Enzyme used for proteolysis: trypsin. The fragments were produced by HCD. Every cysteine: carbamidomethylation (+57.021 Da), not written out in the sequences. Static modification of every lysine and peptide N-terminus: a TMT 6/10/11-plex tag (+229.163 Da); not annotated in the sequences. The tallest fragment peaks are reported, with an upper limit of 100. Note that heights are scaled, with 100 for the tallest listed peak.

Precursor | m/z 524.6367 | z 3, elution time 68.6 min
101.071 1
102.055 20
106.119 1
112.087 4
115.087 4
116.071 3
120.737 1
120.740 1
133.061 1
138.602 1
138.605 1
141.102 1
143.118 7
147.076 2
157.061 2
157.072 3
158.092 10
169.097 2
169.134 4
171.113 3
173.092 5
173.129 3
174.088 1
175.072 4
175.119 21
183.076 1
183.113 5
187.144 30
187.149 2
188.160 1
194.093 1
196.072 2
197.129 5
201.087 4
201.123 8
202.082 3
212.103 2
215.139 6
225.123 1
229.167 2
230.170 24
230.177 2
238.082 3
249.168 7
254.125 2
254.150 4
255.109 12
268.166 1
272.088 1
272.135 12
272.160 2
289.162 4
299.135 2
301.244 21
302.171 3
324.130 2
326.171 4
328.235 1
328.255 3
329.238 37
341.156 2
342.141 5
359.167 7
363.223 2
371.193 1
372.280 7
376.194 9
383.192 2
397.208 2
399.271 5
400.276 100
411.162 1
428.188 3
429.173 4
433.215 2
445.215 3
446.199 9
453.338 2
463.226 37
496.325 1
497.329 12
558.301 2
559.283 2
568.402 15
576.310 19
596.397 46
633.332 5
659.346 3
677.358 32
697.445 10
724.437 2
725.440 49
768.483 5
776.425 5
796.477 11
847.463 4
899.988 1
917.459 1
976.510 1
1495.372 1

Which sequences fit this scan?
VAPVEAVTISSNR (0.99)

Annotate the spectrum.
m/z 175.119: y1
m/z 289.162: y2
m/z 376.194: y3
m/z 463.226: y4
m/z 576.310: y5
m/z 677.358: y6
m/z 776.425: y7
m/z 847.463: y8
m/z 976.510: y9
m/z 329.238: b1
m/z 400.276: b2
m/z 497.329: b3
m/z 596.397: b4
m/z 725.440: b5
m/z 796.477: b6
m/z 158.092: y1-NH3
m/z 272.135: y2-NH3
m/z 359.167: y3-NH3
m/z 445.215: y4-H2O
m/z 446.199: y4-NH3
m/z 558.301: y5-H2O
m/z 559.283: y5-NH3
m/z 659.346: y6-H2O
m/z 301.244: a1
m/z 372.280: a2
m/z 568.402: a4
m/z 697.445: a5
m/z 768.483: a6
m/z 141.102: int. AP-CO
m/z 143.118: int. AV-CO
m/z 147.076: int. SS-CO
m/z 157.061: int. SS-H2O
m/z 169.097: int. AP
m/z 169.134: int. PV-CO
m/z 171.113: int. AV
m/z 173.092: int. EA-CO
m/z 173.129: int. VT-CO
m/z 174.088: int. SN-CO
m/z 175.072: int. SS
m/z 183.076: int. EA-H2O
m/z 183.113: int. VT-H2O
m/z 187.144: int. TI-CO
m/z 197.129: int. PV
m/z 201.087: int. EA
m/z 201.123: int. VT
m/z 202.082: int. SN
m/z 215.139: int. TI
m/z 254.150: int. AVT-H2O
m/z 268.166: int. APV
m/z 272.160: int. AVT
m/z 302.171: int. TIS
m/z 326.171: int. PVE
m/z 397.208: int. APVE
m/z 102.055: imm. E
m/z 112.087: imm. R-NH3
m/z 230.170: cleaved tag

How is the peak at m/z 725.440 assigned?
m/z: 725.440 | Ion: b5 | Description: the first 5 residues (VAPVE), charge 1+